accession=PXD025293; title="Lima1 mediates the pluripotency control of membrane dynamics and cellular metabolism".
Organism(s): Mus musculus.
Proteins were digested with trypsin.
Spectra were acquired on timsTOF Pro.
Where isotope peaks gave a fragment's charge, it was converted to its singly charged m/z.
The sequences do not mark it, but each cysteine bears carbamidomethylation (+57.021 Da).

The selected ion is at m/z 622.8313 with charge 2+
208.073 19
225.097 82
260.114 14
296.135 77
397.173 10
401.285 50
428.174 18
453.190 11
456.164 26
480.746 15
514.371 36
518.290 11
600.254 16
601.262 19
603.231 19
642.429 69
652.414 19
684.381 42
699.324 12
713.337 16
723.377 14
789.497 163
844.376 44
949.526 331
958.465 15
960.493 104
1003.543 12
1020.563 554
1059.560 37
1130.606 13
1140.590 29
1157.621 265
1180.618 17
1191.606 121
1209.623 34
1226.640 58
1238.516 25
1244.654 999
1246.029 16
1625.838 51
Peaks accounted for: 1244.654 [precursor]; 1020.563 [y8]; 949.526 [y7]; 1157.621 [y9]; 789.497 [y6]; 225.097 [b2]; 296.135 [b3]; 642.429 [y5]; 401.285 [y3]; 844.376 [b7]; 514.371 [y4]; 1140.590 [y9-NH3]; 456.164 [b4]; 603.231 [b5]; 1003.543 [y8-NH3]
Best candidate: SHACFQILLR - 0.99
PTMs: only the fixed ones
Calculated monoisotopic mass: 1243.6496 Da
Precursor error: -1.2 ppm
Intensity explained: 79%
Backbone bonds with an ion: 7 of 9
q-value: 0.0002
Protein's organism: Mus musculus
Measured neutral mass: 1243.648 Da